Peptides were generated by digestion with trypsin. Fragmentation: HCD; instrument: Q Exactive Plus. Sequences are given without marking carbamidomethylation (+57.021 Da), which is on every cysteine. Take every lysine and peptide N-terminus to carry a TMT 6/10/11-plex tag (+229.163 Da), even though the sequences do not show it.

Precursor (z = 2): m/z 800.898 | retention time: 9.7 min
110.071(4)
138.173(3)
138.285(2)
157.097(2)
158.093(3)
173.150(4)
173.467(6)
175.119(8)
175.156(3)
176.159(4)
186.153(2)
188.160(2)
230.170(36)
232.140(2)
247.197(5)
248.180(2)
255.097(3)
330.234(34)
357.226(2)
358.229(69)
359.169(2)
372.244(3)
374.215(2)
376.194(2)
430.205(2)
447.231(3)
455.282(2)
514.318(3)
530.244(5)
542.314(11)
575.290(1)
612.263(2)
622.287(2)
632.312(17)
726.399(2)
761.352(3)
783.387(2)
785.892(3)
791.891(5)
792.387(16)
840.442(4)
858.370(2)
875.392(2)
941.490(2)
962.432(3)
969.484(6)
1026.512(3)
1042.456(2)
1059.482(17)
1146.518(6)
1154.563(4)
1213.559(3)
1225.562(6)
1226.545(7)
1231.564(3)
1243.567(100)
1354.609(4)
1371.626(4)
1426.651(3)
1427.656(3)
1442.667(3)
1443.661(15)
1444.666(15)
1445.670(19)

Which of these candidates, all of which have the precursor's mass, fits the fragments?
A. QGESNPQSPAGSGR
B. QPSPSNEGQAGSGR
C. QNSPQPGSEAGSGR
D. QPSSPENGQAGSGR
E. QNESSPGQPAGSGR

B
How many b and y ions match? 9 for A, 22 for B, 9 for C, 20 for D and 9 for E.

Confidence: 99%
Annotation:
- 1243.57: y13
- 358.23: b1
- 230.17: cleaved tag
- 330.23: a1
- 632.31: y7
- 1059.48: y11
- 792.39: p-NH3++
- 542.31: b3
- 175.12: y1
- 1226.55: y13-NH3
- 969.48: b7
- 1225.56: y13-H2O
- 1146.52: y12
- 530.24: y11++
- 791.89: p-H2O++
- 1154.56: b9
- 840.44: b6
- 447.23: y5
- 158.09: y1-NH3
- 962.43: y10
- 514.32: a3
- 1026.51: b8
- 761.35: y8
- 875.39: y9
- 376.19: y4
- 622.29: y13++
- 455.28: b2
- 430.21: y5-NH3
- 858.37: y9-NH3
- 726.40: b5
- 1042.46: y11-NH3
- 232.14: y2
- 359.17: y4-NH3
- 941.49: a7
- 612.26: PSPSNE internal
- 575.29: y6